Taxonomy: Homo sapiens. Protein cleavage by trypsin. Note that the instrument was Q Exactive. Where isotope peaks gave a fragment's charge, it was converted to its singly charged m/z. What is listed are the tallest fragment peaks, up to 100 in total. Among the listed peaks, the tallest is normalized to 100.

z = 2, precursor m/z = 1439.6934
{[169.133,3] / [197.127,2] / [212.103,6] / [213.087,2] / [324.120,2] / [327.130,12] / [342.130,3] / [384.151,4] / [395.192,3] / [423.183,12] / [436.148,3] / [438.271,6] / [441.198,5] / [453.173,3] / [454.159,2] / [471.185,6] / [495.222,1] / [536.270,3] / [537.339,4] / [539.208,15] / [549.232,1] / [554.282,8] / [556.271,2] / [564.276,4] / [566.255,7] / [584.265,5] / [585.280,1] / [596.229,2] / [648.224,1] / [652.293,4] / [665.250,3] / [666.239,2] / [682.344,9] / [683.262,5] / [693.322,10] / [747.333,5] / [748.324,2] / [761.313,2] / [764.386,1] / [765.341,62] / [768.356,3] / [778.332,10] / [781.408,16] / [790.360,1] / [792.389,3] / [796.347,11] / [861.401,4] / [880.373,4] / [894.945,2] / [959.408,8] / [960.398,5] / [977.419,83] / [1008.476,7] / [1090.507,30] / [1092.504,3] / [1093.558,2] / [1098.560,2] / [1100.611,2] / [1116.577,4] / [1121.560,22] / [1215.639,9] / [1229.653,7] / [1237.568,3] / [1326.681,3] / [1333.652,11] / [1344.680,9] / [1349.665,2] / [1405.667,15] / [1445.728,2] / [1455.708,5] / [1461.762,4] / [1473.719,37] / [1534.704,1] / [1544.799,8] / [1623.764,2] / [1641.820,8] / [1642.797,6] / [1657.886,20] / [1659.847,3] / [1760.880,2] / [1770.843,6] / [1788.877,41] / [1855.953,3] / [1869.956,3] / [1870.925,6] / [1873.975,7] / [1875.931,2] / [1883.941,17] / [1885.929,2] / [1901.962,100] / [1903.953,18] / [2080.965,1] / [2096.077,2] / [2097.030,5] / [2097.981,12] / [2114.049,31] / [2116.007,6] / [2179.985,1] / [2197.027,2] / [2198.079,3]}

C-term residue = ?
Y, tyrosine.

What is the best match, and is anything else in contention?
EDPVLQVPTHVEEPAFLPDPNDGSLY 99%

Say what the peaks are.
internal-PV-28 169.13; internal-PV 197.13; internal-PN 212.10; internal-DP 213.09; b3-18 324.12; internal-DPN 327.13; b3 342.13; internal-PNDG 384.15; b4-18 423.18; internal-PVLQ 438.27; b4 441.20; internal-PNDGS 471.19; internal-HVEE 495.22; b5-18 536.27; internal-PVLQV 537.34; internal-PDPND 539.21; b5 554.28; internal-PTHVE 564.28; internal-PNDGSL 584.27; internal-PDPNDG 596.23; b6 682.34; internal-PTHVEE 693.32; y7-18 747.33; y7-17 748.32; b7-17 764.39; y7 765.34; b7 781.41; y8 880.37; b16(2+) 894.95; y9-18 959.41; y9-17 960.40; y9 977.42; y10 1090.51; b10-18 1098.56; b10 1116.58; b11 1215.64; y11 1237.57; b12-18 1326.68; b12 1344.68; y13 1405.67; a13 1445.73; b13-18 1455.71; b13 1473.72; y14 1534.70; b15 1641.82; a16 1760.88; b16 1788.88; a17 1873.98; b17-18 1883.94; b17 1901.96; y19-17 2080.97; b19-17 2097.03; y19 2097.98; b19 2114.05; y20 2197.03

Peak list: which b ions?
b3, b4, b5, b6, b7, b10, b11, b12, b13, b15, b16, b17 and b19.

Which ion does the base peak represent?
What appears at m/z 1901.962 is b17, namely the first 17 residues (EDPVLQVPTHVEEPAFL), charge 1+.